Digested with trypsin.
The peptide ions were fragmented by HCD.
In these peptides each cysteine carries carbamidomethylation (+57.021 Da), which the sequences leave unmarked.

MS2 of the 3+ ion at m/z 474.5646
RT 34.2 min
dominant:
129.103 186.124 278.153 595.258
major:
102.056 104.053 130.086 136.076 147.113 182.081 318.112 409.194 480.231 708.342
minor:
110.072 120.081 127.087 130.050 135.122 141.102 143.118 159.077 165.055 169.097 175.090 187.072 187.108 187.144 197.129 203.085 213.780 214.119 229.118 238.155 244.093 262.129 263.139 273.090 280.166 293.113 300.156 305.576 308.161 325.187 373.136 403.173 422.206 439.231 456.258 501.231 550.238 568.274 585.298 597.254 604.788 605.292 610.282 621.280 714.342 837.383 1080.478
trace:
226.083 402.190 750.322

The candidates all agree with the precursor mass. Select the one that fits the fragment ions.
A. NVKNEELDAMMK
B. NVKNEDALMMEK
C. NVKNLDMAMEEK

NVKNEELDAMMK (A). Number of matched b and y ions: 13 for A, 7 for B and 5 for C.

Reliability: 0.99
Fragment ions: 186.124 (a2), 129.103 (y1-H2O), 595.258 (y5), 278.153 (y2), 102.056 (immonium E), 480.231 (y4), 147.113 (y1), 708.342 (y6), 104.053 (immonium M), 318.112 (int(DAM)), 409.194 (y3), 130.086 (y1-NH3), 300.156 (int(LDA)), 585.298 (b5), 714.342 (b6), 244.093 (int(NE)), 501.231 (int(KNEE)), 214.119 (b2), 187.072 (int(DA)), 229.118 (int(LD)), 605.292 (y10^2 13C), 1080.478 (y9), 325.187 (b3-NH3), 604.788 (y10^2), 373.136 (int(NEE)), 439.231 (b4-NH3), 159.077 (int(DA-CO)), 568.274 (b5-NH3), 456.258 (b4), 203.085 (int(AM)), 175.090 (int(AM-CO)), 837.383 (y7), 226.083 (int(NE-H2O))